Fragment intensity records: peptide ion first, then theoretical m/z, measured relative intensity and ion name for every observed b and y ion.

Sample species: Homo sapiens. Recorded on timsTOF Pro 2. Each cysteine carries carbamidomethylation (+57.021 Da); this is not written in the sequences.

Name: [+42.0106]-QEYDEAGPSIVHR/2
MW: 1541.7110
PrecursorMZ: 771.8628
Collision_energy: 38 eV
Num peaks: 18
312.178 32 y2
411.246 75 y3
524.330 21 y4
611.362 39 y5
707.252 25 b5
708.415 53 y6
765.437 100 y7
778.289 19 b6
835.310 24 b7
836.474 11 y8
932.363 9 b8
965.516 7 y9
1019.395 8 b9
1080.543 9 y10
1132.479 6 b10
1231.548 13 b11
1243.607 3 y11
1368.607 4 b12

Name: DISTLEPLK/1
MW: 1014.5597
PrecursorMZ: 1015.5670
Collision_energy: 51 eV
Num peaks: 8
316.150 47 b3
357.250 100 y3
486.292 72 y4
530.282 38 b5
599.376 77 y5
659.325 52 b6
756.377 63 b7
900.540 45 y8

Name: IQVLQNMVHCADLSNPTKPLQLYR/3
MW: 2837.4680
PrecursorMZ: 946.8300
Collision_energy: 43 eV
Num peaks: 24
341.218 100 b3
454.302 54 b4
558.332 59 y9^2
615.354 4 y10^2
692.409 15 y5
696.404 4 b6
715.412 61 y12^2
789.462 33 y6
808.444 62 y14^2
862.416 4 b15^2
917.557 55 y7
926.513 34 b8
956.989 34 y16^2
1018.604 43 y8
1072.043 49 y18^2
1074.040 68 b19^2
1115.657 33 y9
1129.064 30 y19^2
1193.094 58 y20^2
1194.612 51 b21^2
1229.700 35 y10
1249.636 42 y21^2
1299.170 34 y22^2
1429.816 20 y12

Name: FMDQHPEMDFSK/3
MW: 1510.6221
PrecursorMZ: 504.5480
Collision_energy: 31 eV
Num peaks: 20
234.145 28 y2
381.213 25 y3
394.143 24 b3
427.192 29 y7^2
495.721 24 y8^2
496.240 27 y4
522.202 19 b4
566.215 20 b9^2
617.264 18 y10^2
627.281 14 y5
659.261 11 b5
682.784 34 y11^2
683.266 29 b11^2
756.313 21 b6
756.323 41 y6
853.376 100 y7
990.435 23 y8
1016.396 16 b8
1118.494 6 y9
1131.423 16 b9

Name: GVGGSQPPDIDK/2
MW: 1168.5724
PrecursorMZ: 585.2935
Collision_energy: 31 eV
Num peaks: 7
358.172 34 b5
486.231 50 b6
587.304 32 y5
684.356 100 y6
908.447 20 b10
956.468 45 y9
1013.490 17 y10

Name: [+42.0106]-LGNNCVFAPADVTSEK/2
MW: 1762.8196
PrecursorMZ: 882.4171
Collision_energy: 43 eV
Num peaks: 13
441.209 38 b4
563.304 22 y5
601.240 58 b5
700.308 38 b6
846.420 100 y8
847.377 54 b7
917.457 47 y9
918.414 20 b8
1064.526 68 y10
1163.594 23 y11
1201.531 36 b11
1323.625 11 y12
1488.679 15 b14

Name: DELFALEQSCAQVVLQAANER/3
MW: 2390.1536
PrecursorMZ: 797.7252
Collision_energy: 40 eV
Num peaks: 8
418.204 100 y3
560.279 31 y5
576.266 62 b5
688.337 91 y6
689.350 42 b6
801.421 91 y7
900.490 16 y8
1445.717 6 y13

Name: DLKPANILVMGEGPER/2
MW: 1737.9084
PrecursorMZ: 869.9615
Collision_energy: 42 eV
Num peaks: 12
357.213 73 b3
454.266 74 b4
458.236 100 y4
525.303 44 b5
587.278 61 y5
752.430 55 b7
775.340 67 y7
874.409 94 y8
964.583 39 b9
987.493 42 y9
1100.577 28 y10
1382.710 50 y13

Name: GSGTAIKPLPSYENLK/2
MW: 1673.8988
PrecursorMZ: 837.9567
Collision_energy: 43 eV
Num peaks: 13
374.167 67 b5
374.240 44 y3
487.251 67 b6
503.282 83 y4
615.346 79 b7
825.483 18 b9
850.430 61 y7
963.515 49 y8
1009.568 53 b11
1060.567 100 y9
1172.631 31 b12
1188.662 84 y10
1528.801 7 b15